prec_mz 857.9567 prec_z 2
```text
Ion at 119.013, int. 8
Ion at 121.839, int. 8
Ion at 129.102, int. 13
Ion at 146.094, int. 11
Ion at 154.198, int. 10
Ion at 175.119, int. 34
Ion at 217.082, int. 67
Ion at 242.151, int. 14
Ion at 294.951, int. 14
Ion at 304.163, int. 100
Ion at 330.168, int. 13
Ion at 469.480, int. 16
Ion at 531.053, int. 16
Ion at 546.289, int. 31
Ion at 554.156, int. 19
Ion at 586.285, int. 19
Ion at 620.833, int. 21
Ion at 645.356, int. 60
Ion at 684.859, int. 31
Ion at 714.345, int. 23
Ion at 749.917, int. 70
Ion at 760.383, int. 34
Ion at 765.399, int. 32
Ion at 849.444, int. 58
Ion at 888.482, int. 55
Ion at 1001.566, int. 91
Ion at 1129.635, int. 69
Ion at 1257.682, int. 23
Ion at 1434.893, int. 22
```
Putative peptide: SELQQQLKDVLEER (high)
Formula: C72H123N21O27 | Monoisotopic mass: 1713.8897 Da | Bond coverage: 11 of 13 | Measured neutral mass: 1713.899 Da | Order taken from the database: S1-E2, L11-E12
Fragment matches: 175.119 y1, 304.163 y2, 546.289 y4, 645.356 y5, 760.383 y6, 888.482 y7, 1001.566 y8, 1257.682 y10, 749.917 y12^2, 217.082 b2, 330.168 b3, 586.285 b5, 714.345 b6, 620.833 y10-NH3^2, 684.859 y11-NH3^2, 849.444 p-NH3^2, 242.151 int(LQ)

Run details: Derived from Homo sapiens. The spectra were recorded with HCD fragmentation.